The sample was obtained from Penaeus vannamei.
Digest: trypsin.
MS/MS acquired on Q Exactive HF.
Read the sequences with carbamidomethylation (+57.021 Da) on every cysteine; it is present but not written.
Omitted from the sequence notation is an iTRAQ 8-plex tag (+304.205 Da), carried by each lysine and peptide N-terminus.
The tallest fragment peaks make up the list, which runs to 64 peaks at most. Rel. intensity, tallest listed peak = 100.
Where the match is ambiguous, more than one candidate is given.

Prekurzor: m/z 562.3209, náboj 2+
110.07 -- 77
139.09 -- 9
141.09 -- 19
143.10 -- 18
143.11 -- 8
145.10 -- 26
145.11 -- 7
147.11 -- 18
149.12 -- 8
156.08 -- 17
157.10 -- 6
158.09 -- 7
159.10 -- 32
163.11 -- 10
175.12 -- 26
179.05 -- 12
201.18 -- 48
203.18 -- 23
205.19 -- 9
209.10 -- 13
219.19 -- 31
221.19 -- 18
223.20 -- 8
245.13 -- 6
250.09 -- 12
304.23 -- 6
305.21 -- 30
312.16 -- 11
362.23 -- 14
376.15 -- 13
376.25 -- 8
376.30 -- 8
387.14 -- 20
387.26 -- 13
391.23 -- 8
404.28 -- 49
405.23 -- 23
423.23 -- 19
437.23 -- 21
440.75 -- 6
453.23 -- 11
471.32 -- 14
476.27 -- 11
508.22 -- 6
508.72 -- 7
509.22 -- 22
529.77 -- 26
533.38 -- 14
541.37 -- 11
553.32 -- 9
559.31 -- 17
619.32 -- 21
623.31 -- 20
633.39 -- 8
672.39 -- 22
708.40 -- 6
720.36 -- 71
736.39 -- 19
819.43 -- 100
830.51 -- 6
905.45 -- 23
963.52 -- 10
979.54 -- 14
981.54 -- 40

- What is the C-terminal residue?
  The residue is arginine (R).

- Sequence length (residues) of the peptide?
  Peptide length = 8 residues.

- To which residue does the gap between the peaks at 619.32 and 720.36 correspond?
  Subtraction gives 101.04, which matches the residue mass of threonine (T) (101.05).

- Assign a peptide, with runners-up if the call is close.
  #1 VTGATQSR - confident, 98%

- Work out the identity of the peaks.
  175.12: y1, 619.32: y6, 720.36: y7, 404.28: b1, 633.39: b4, 158.09: y1-NH3, 245.13: y2-NH3, 553.32: prec-H2O++